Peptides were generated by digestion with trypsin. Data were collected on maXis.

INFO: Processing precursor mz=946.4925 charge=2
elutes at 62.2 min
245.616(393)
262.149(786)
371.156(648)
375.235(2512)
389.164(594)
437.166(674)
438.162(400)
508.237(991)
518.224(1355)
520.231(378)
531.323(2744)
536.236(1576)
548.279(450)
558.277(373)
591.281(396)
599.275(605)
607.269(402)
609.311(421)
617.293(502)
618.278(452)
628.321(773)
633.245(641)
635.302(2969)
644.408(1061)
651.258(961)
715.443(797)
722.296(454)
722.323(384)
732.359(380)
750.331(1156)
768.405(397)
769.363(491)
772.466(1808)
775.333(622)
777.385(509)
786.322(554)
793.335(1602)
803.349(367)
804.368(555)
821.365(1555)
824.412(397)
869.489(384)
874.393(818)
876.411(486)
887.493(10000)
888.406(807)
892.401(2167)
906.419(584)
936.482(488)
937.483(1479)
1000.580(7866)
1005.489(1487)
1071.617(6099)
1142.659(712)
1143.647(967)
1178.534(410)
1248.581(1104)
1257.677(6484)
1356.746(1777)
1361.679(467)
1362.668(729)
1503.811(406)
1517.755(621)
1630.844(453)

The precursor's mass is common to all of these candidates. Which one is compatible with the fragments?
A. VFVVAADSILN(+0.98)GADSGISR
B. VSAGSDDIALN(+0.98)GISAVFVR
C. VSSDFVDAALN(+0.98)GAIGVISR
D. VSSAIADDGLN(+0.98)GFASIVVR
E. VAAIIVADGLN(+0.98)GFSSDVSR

C: VSSDFVDAALN(+0.98)GAIGVISR.

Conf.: 0.99
Fragment annotation: 262.149 [y2]; 375.235 [y3]; 531.323 [y5]; 644.408 [y6]; 715.443 [y7]; 772.466 [y8]; 887.493 [y9]; 1000.580 [y10]; 1071.617 [y11]; 1142.659 [y12]; 1257.677 [y13]; 1356.746 [y14]; 1503.811 [y15]; 389.164 [b4]; 536.236 [b5]; 635.302 [b6]; 750.331 [b7]; 821.365 [b8]; 892.401 [b9]; 1005.489 [b10]; 1248.581 [b13]; 1361.679 [b14]; 1517.755 [b16]; 1630.844 [b17]; 869.489 [y9-H2O]; 371.156 [b4-H2O]; 518.224 [b5-H2O]; 617.293 [b6-H2O]; 803.349 [b8-H2O]; 874.393 [b9-H2O]; 508.237 [a5]; 937.483 [precursor-H2O++]; 437.166 [int SSDF]